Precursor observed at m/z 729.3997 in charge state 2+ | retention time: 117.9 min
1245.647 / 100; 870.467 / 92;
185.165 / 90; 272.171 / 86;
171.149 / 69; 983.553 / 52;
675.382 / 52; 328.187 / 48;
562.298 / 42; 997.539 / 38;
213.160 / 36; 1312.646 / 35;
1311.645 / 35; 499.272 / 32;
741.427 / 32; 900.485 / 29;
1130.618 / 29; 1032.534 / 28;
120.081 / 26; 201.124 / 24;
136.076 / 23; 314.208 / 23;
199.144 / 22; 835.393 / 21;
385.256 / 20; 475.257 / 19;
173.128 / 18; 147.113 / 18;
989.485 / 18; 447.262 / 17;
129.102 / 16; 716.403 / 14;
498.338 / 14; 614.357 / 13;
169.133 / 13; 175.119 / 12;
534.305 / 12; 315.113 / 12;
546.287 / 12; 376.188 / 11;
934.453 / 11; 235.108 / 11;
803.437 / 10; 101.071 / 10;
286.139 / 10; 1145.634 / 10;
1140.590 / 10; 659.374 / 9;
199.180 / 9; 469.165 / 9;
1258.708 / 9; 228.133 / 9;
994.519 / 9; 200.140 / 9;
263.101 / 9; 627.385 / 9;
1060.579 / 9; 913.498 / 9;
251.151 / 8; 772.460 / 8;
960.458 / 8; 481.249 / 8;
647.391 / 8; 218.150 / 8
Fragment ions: imm(F) (120.081); y1+ (175.119); a2+ (185.165); b2+ (213.160); int(DF-CO) (235.108); int(DF) (263.101); y2+ (272.171); b3+ (328.187); int(DFI) (376.188); y3+ (385.256); a4+ (447.262); b4+ (475.257); y4+ (498.338); y5+ (627.385); y6+ (741.427); y7+ (870.467); b8+ (960.458); y8+ (983.553); y9+ (1130.618); y10+ (1245.647)
Ranking:
#1 LVDFIENELIPR | 99%
Modified residues: none | Chemical formula: C67H108N16O20 | Calculated mass: 1456.7926 Da | Matched intensity: 47% | Measured neutral mass: 1456.785 Da

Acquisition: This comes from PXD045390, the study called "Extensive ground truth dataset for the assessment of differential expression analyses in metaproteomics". The enzyme used for digestion was trypsin. The mass spectrometer used was Orbitrap Exploris 480, with HCD as the fragmentation method.